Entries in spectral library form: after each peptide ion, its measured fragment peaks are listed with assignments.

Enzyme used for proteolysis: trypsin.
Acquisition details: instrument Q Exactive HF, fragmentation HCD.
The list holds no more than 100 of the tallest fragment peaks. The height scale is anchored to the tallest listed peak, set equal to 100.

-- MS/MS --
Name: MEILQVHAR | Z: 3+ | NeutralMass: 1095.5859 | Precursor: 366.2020
Product m/z	Height	Annotation
120.081	100
207.113	98
219.134	86
235.107	66
610.343	48	y5
723.425	39	y6
482.283	35	y4
215.139	34
104.053	32	M immonium
383.215	28	y3
233.095	23	a2
175.119	22	y1
331.139	19
246.156	17	y2
132.102	17
188.074	17
110.072	15	H immonium
203.092	14
349.934	13
199.180	13
362.216	12	y6^2+
162.091	12
593.317	12	y5-NH3
242.150	10
261.090	9	b2
143.118	9
369.925	9
192.111	9	y3^2+
367.946	9
173.129	8
348.192	8
197.128	8
296.669	8
243.134	7
185.081	7
207.102	7
344.698	7
351.914	7
217.097	6
297.161	6	y5-NH3^2+
170.063	6
201.123	6
101.071	6	Q immonium
120.076	5
136.076	5
224.850	5
129.066	5
227.175	5
375.198	5
302.119	4
102.055	4	E immonium
419.242	4
319.112	4
401.360	4
116.071	4
131.118	4
224.840	4
251.151	4
100.466	4
474.277	4	y8-H2O^2+
129.102	3
447.075	3
111.044	3
293.135	3
840.703	3
159.092	3
130.049	3
142.910	3
200.140	3
115.257	3
263.392	3
335.827	3
109.674	3
142.543	3
144.182	3
Confidence: 99%

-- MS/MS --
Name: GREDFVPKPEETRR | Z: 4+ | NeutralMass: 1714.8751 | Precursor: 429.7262
Product m/z	Height	Annotation
394.207	100	y6^2+
506.781	100	y8^2+
605.269	91	b5
458.200	79	b4
129.103	74
175.119	30	y1
120.081	29	F immonium
226.155	28	internal PK
289.140	25
787.407	23	y6
136.076	20
458.253	19	y7^2+
216.638	19	y3^2+
704.338	17	b6
770.382	15	y6-NH3
348.181	14
676.343	14	a6
338.190	13	y8^3+
577.274	13	a5
534.304	9
208.954	9
598.304	8
613.294	7	internal PEETR
631.359	7
281.159	7	y4^2+
322.188	7
233.129	6
147.113	6
219.150	6
252.109	6
385.694	5	y6-NH3^2+
498.269	5	y8-NH3^2+
356.146	5	internal PEE
695.355	5
338.674	5
631.304	5
199.108	5	internal PE-CO
727.372	5
197.103	4	b2-NH3
173.129	4
464.189	4
112.088	4	R-NH3 immonium
227.103	4	internal PE
194.625	4
512.243	4
130.087	4
432.268	4	y3
581.271	4
303.138	4	b5^2+
143.119	3
449.741	3	y7-NH3^2+
345.681	3	y5^2+
818.414	3
386.218	3
544.285	3	y4-NH3
838.441	3
561.309	3	y4
316.182	3
856.451	3
745.385	3
371.240	3
385.201	3	y6-H2O^2+
225.822	2
261.123	2
279.134	2
110.072	2
280.627	2
102.055	2	E immonium
214.130	2	b2
319.926	2
158.092	2	y1-NH3
115.087	2
449.253	2	y7-H2O^2+
336.676	2	y5-H2O^2+
197.129	2	internal VP
360.030	2
209.130	2
435.238	2
272.154	2	y4-H2O^2+
930.479	2	b8 iso1
256.627	2
743.387	2
322.155	2
169.098	2
235.108	2
673.324	2	y5-NH3
320.919	2
518.292	2
376.199	2
794.714	2
147.044	2
929.480	2	b8
423.162	2
116.071	1
225.811	1
497.777	1	y8-H2O^2+
173.351	1
350.703	1
120.086	1
130.050	1
Confidence: 99%

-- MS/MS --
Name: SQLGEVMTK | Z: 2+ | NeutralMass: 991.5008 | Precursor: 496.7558
Product m/z	Height	Annotation
216.098	100	b2
777.419	83	y7
105.067	72
129.103	69	y1-H2O
664.335	63	y6
181.061	50
136.076	40
147.113	38	y1
130.087	38	y1-NH3
175.119	37
248.161	28	y2
379.203	25	y3
300.156	23	internal LGE
120.081	23
861.477	22
381.175	21
286.140	20	internal GEV
284.125	20
703.412	20
184.063	19
185.165	18
478.269	17	y4
199.072	16	b2-NH3
227.104	14
157.077	14
195.088	13
397.209	13
110.072	13
158.093	13
156.077	12
197.129	12
254.151	12
487.507	12
201.124	12
669.181	11
155.996	11
278.156	11
589.498	11
192.313	11
235.517	11
401.177	11
733.895	10
701.402	10
455.519	10
726.525	10
118.503	10
155.118	10
633.260	10
199.650	10
Confidence: 99%